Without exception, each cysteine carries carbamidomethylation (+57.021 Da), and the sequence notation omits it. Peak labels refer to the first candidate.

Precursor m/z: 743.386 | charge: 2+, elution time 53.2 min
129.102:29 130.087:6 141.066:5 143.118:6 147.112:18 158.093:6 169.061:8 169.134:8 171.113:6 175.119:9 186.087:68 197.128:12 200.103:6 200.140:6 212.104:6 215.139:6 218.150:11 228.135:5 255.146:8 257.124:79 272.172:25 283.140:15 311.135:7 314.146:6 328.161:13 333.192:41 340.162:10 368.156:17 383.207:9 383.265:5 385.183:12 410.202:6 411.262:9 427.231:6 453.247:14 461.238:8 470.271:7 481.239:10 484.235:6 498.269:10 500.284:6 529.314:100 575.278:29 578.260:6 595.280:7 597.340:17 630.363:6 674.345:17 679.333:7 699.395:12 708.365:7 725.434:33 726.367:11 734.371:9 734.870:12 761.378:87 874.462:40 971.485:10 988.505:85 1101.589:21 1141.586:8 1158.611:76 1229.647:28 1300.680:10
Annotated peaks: 147.112 is y_1 | 218.150 is y_2 | 461.238 is y_4 | 575.278 is y_5 | 674.345 is y_6 | 761.378 is y_7 | 874.462 is y_8 | 988.505 is y_9 | 1101.589 is y_10 | 1158.611 is y_11 | 1229.647 is y_12 | 1300.680 is y_13 | 186.087 is b_2 | 257.124 is b_3 | 328.161 is b_4 | 385.183 is b_5 | 498.269 is b_6 | 129.102 is y_1-18 | 130.087 is y_1-17 | 200.140 is y_2-18 | 971.485 is y_9-17 | 1141.586 is y_11-17 | 169.061 is b_2-17 | 311.135 is b_4-17 | 368.156 is b_5-17 | 481.239 is b_6-17 | 595.280 is b_7-17 | 708.365 is b_8-17 | 158.093 is a_2 | 470.271 is a_6 | 734.870 is p-17^2 | 143.118 is internal GL-28 | 171.113 is internal GL | 200.103 is internal AAG | 228.135 is internal LN | 314.146 is internal NAAG
Possible identities:
* ANAAGLNISVNNEAK (confidence 99%)
PTMs: none | Monoisotopic mass: 1484.7583 Da | Matched intensity: 66% | Bond coverage: 12 of 14 | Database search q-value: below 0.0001

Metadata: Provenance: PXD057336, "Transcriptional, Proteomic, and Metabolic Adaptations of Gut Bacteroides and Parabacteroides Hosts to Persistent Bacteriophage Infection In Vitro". The protease here was trypsin. Instrument: Orbitrap Exploris 480 (fragmentation by HCD).